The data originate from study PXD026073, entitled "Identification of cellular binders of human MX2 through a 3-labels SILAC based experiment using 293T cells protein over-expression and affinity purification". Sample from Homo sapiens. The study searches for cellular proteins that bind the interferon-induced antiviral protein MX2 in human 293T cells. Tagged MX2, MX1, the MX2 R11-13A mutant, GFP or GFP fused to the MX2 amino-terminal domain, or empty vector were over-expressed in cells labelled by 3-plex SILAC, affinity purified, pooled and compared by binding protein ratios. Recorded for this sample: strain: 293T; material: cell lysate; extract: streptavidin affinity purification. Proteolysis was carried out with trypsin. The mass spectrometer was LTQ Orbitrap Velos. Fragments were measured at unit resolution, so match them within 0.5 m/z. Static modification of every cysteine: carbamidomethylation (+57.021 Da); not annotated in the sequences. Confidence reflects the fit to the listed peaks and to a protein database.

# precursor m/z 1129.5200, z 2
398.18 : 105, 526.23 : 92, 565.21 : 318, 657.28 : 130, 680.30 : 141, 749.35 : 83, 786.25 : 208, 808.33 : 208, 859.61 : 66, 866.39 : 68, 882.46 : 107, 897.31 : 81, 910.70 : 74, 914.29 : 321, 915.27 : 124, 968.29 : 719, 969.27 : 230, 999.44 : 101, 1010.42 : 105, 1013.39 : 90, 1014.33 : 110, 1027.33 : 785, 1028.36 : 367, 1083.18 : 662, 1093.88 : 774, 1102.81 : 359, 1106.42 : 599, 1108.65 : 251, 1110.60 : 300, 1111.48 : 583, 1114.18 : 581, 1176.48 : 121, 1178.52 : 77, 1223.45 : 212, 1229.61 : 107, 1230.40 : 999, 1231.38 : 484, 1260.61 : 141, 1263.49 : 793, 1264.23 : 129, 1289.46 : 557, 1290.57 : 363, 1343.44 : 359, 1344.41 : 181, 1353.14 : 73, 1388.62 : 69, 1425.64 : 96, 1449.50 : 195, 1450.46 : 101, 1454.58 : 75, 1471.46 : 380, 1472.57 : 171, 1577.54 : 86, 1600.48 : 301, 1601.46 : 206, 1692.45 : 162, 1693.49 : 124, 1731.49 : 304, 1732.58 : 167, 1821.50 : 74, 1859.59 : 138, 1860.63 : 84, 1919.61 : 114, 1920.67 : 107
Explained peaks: 1230.40 (y9), 968.29 (y7), 1231.38 (y9 M+1), 1343.44 (y10), 565.21 (y4), 969.27 (y7 M+1), 786.25 (b6), 808.33 (y6), 1344.41 (y10 M+1), 1472.57 (y11), 680.30 (y5), 657.28 (b5), 915.27 (b7), 398.18 (b3), 1010.42 (b8-H2O), 526.23 (b4), 897.31 (b7-H2O), 1454.58 (y11-H2O), 1821.50 (b14)
Plausible peptides:
- LHFQMEQ(deam)IVYCQDQVYR - 0.85
- LHFQMEQIVYCQDQVYR at M+1 - 0.05
Precursor mass error: -1.8 ppm
Intensity explained: 29%
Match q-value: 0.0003
From protein: Interferon-induced GTP-binding protein Mx1 (MX1, P20591)
Residues: 523-539
Protein's organism: Homo sapiens
Order not fixed by the main ion series: L1-F3, V9-Y10, V15-R17